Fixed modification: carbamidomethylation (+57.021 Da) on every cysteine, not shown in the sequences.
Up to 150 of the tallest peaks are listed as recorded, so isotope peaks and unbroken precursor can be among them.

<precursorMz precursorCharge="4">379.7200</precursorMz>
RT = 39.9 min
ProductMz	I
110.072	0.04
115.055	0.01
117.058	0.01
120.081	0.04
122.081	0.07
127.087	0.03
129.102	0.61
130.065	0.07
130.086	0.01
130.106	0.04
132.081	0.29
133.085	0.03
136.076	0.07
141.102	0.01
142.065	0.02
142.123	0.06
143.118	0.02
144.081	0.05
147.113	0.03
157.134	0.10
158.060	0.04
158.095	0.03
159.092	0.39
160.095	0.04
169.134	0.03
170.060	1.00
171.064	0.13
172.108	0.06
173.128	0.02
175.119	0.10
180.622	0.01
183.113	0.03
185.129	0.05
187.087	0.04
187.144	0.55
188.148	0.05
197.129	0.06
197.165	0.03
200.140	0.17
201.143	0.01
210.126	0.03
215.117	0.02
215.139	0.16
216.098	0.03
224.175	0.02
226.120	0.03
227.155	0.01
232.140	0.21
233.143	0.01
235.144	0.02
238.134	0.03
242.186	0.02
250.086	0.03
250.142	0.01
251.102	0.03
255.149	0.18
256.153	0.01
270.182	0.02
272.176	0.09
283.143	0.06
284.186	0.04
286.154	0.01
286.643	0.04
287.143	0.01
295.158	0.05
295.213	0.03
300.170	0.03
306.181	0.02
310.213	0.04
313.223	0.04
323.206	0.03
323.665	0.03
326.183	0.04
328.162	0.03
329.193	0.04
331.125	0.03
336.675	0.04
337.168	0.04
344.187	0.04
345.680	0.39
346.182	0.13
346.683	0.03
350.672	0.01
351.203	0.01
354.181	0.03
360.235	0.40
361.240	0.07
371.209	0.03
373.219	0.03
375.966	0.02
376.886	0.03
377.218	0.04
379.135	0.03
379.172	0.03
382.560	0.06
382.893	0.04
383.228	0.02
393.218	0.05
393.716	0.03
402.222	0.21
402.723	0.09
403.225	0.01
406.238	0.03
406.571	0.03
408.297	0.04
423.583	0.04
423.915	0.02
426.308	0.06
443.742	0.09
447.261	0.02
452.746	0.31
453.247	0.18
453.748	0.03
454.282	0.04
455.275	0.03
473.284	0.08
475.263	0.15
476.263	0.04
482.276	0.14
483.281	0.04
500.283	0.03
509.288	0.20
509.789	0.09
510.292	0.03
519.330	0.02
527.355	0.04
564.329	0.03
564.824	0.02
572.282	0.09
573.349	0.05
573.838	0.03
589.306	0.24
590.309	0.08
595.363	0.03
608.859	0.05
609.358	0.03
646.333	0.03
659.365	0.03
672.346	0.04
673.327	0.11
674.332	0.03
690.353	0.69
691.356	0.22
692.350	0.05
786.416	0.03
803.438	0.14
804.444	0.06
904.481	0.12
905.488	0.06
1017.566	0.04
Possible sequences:
- GKANKITITNDKGR (prob. 98%)
PTMs: none
Calculated monoisotopic mass: 1514.8529 Da
Cleavages seen: 10 of 13
Observed mass: 1514.851 Da
Stretches of unproven order: G1-N4
Annotation: 690.353 -> y(6); 187.144 -> int(IT-CO); 360.235 -> y(3); 159.092 -> y(4)+++; 345.680 -> y(6)++; 452.746 -> y(8)++; 589.306 -> y(5); 691.356 -> y(6) iso1; 402.222 -> y(7)++; 232.140 -> y(2); 509.288 -> y(9)++; 453.247 -> y(8)++ iso1; 200.140 -> int(KA); 215.139 -> int(IT); 475.263 -> y(4); 803.438 -> y(7); 482.276 -> b(5)-NH3; 346.182 -> y(6)++ iso1; 904.481 -> y(8); 673.327 -> y(6)-NH3; 175.119 -> y(1); 509.789 -> y(9)++ iso1; 402.723 -> y(7)++ iso1; 572.282 -> y(5)-NH3; 443.742 -> y(8)-H2O++; 590.309 -> y(5) iso1; 361.240 -> y(3) iso1; 382.560 -> y(10)+++; 804.444 -> y(7) iso1; 905.488 -> y(8) iso1; 197.129 -> int(IT-H2O); 172.108 -> y(3)-NH3++; 295.158 -> y(5)++; 393.218 -> y(7)-H2O++; 188.148 -> int(IT-CO) iso1; 476.263 -> y(4) iso1; 337.168 -> y(6)-NH3++; 382.893 -> y(10)+++ iso1; 672.346 -> y(6)-H2O; 1017.566 -> y(9); 336.675 -> y(6)-H2O++; 286.643 -> y(5)-NH3++; 483.281 -> b(5)-NH3 iso1; 455.275 -> b(9)-H2O++; 500.283 -> y(9)-H2O++; 510.292 -> y(9)++ iso2; 453.748 -> y(8)++ iso2; 216.098 -> int(TN); 674.332 -> y(6)-NH3 iso1; 158.095 -> y(1)-NH3; 786.416 -> y(7)-NH3; 331.125 -> int(TND); 346.683 -> y(6)++ iso2; 354.181 -> b(4)-NH3; 393.716 -> y(7)-H2O++ iso1; 238.134 -> y(4)++; 564.329 -> y(10)-H2O++; 242.186 -> int(KI); 383.228 -> y(10)+++ iso2; 233.143 -> y(2) iso1; 180.622 -> y(3)++; 201.143 -> int(KA) iso1; 403.225 -> y(7)++ iso2; 286.154 -> y(5)-H2O++; 287.143 -> y(5)-NH3++ iso1

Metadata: Sample from Homo sapiens. Ion dissociation was performed by HCD.